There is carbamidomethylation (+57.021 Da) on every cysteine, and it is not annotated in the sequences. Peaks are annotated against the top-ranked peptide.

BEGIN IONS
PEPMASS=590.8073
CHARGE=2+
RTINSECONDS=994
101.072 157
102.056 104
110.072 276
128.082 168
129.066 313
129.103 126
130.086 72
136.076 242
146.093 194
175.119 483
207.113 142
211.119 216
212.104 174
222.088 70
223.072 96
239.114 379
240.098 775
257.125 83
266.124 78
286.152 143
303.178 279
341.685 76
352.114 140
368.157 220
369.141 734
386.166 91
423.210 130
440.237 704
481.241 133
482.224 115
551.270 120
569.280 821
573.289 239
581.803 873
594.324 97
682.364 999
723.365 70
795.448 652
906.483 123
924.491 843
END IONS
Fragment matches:
101.072: a1
102.056: immonium E
110.072: immonium H
175.119: y1
239.114: b2-18
240.098: b2-17
257.125: b2
266.124: internal-HQ
286.152: y2-17
303.178: y2
341.685: y5^2
368.157: b3-18
369.141: b3-17
386.166: b3
423.210: y3-17
440.237: y3
481.241: b4-18
482.224: b4-17
551.270: y4-18
569.280: y4
581.803: precursor-18^2
594.324: b5-18
682.364: y5
723.365: b6-18
795.448: y6
906.483: y7-18
924.491: y7
Sequence: QQELLEHQR - 0.99
Mods: none
Chemical formula: C49H81N17O17
Monoisotopic mass: 1179.5996 Da
Precursor mass error: +0.3 ppm
Explained intensity: 81%
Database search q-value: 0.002
Protein match: Histone deacetylase 4 (HDAC4, P56524)
Protein's organism: Homo sapiens

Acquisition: Material from Homo sapiens was analysed. The proteins underwent trypsin digestion. Fragmentation was carried out by HCD.